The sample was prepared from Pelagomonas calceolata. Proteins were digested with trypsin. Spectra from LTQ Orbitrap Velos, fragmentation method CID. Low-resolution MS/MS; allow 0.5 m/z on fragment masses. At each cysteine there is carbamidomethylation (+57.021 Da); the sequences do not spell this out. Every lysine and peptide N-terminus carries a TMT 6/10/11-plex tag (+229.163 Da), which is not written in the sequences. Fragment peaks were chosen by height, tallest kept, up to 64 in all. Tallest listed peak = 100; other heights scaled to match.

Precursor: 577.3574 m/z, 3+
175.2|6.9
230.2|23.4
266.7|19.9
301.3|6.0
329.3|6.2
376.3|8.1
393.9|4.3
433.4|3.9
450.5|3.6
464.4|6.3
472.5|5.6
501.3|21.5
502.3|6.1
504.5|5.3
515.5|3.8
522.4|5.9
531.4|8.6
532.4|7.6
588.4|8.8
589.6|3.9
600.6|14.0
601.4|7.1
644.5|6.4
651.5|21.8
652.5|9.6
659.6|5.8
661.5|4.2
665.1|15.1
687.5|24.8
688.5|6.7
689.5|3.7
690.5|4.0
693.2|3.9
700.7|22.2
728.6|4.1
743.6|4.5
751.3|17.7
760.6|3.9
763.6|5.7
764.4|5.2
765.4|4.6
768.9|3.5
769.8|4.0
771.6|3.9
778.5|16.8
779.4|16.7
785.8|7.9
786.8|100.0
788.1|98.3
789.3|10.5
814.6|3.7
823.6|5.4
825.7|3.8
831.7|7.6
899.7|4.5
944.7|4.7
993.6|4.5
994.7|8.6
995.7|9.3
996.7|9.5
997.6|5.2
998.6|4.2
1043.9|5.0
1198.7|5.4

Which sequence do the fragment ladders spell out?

The precursor ion at m/z 577.3574 carries charge 3+, so its neutral mass is 1729.050 Da.

From a start of water plus a proton (19.018), the y ions read from the C-terminal end:
y1 175.2: +156.2 = R
y3 661.5: +486.3 = a mass that would fit E + K(+229.16)
y4 760.6: +99.1 = V
y5 831.7: +71.1 = A
y6 944.7: +113.0 = L/I
y7 1043.9: +99.2 = V
Gap from the last y ion to MH+: 686.2 = an open gap

b fragments, read from the N-terminus, starting with one proton (1.007):
b 531.4: +530.4 = a mass that would fit D + W, after taking off the terminal +229.16
b 588.4: +57.0 = G
b 687.5: +99.1 = V
b 899.7: +212.2 = a mass that would fit D + P, or L/I + V
b 1198.7: +299.0 = a mass that would fit L/I + W
The whole peptide (MH+ - H2O) lies 513.3 above the last b ion, matching a mass that would fit K(+229.16) + R

b 1198.7 plus y 661.5 differs from the neutral mass plus two protons by 129.1 = E
b 1198.7 plus y 175.2 differs from the neutral mass plus two protons by 357.2 = K(+229.16)

The steps fix [gap 530.4]GVVLAVEKR, where a mass stands for residues that they leave open. Mass does not tell L from I, so L stands for either.

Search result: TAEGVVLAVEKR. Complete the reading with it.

530.4 Da is (tmt)-TAE, whose residues add up to 530.290.
Peptide mass: 1729.050 Da (calculated).

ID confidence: confident
Peak labels: 175.2 y1 | 393.9 b6^2 | 450.5 b7^2 | 515.5 y2-NH3 | 522.4 y7^2 | 531.4 b3 | 588.4 b4 | 589.6 b4 isotope | 600.6 y9^2 | 644.5 y3-NH3 | 661.5 y3 | 665.1 y10^2 | 687.5 b5 | 688.5 b5 isotope | 700.7 y11^2 | 743.6 y4-NH3 | 760.6 y4 | 778.5 b11^2 | 814.6 y5-NH3 | 831.7 y5 | 899.7 b7 | 944.7 y6 | 1043.9 y7 | 1198.7 b10